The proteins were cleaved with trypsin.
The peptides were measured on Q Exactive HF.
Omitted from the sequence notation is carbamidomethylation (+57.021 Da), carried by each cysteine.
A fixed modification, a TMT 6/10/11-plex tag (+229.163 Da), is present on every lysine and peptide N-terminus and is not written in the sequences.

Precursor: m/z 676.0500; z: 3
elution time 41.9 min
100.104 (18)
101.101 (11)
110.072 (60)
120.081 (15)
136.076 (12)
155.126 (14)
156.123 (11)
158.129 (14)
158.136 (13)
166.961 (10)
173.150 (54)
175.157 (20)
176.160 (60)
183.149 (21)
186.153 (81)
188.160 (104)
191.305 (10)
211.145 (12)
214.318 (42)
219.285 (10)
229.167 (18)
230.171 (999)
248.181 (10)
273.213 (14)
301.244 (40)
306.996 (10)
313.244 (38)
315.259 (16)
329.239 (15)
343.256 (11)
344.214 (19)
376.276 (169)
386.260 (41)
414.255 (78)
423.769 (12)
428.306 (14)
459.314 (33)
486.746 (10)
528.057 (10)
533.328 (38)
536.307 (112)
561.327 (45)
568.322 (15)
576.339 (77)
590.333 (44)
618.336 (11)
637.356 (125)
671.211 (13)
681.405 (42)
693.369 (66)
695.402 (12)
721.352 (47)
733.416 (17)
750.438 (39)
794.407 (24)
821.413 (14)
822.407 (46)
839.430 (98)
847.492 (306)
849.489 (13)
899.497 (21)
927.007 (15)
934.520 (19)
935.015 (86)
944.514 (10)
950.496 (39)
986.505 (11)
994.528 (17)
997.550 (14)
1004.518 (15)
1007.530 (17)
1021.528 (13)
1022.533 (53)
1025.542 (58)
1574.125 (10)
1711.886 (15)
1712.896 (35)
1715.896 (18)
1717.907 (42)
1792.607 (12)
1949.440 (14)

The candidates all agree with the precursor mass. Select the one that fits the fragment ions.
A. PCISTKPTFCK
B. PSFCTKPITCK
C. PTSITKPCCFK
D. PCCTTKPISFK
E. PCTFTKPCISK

Option B: PSFCTKPITCK.

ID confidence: 0.90
Peak assignments: 120.081 is imm(F), 230.171 is tag ion, 376.276 is y1, 386.260 is a2, 414.255 is b2, 533.328 is a3, 536.307 is y2, 561.327 is b3, 590.333 is b6(2+), 637.356 is y3, 695.402 is b8(2+), 721.352 is b4, 733.416 is y8(2+), 750.438 is y4, 794.407 is a5, 822.407 is b5, 847.492 is y5